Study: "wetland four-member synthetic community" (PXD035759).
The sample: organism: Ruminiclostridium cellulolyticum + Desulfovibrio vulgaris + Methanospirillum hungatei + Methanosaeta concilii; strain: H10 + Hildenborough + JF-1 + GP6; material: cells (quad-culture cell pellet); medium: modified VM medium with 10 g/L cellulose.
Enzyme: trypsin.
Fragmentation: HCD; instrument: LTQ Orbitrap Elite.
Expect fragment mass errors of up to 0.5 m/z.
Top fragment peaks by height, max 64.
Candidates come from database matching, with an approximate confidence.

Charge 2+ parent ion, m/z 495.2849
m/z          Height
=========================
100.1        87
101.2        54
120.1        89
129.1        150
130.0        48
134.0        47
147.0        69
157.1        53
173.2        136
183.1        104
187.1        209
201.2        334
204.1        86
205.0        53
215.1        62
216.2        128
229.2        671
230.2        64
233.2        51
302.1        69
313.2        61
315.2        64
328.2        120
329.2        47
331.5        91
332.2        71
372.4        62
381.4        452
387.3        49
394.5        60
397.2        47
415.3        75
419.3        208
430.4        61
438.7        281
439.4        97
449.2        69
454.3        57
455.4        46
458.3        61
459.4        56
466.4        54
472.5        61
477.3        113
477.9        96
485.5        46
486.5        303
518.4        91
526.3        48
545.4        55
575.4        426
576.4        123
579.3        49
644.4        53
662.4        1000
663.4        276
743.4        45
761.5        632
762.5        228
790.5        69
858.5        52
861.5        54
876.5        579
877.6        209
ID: IDVSGVSKGK
Probability correct: 0.99
Theoretical neutral mass: 988.5553 Da
Precursor mass error: -0.1 ppm
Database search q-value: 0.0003
From protein: Large ribosomal subunit protein uL3 (rplC, B8I7X9)
Location: 109-118
Species: Ruminiclostridium cellulolyticum
Observed mass: 988.555 Da
Assignments: {"y1-18": 129.1, "y1": 147.0, "y2-17": 187.1, "a2": 201.2, "y2": 204.1, "b2": 229.2, "y3-17": 315.2, "b3": 328.2, "y3": 332.2, "y8^2": 381.4, "a4": 387.3, "b4-18": 397.2, "b4": 415.3, "y4": 419.3, "y9^2": 438.7, "b5-18": 454.3, "precursor-18^2": 486.5, "y5": 518.4, "y6": 575.4, "y6 M+1": 576.4, "y7-18": 644.4, "y7": 662.4, "y7 M+1": 663.4, "y8-18": 743.4, "y8": 761.5, "y8 M+1": 762.5, "y9-18": 858.5, "y9": 876.5, "y9 M+1": 877.6}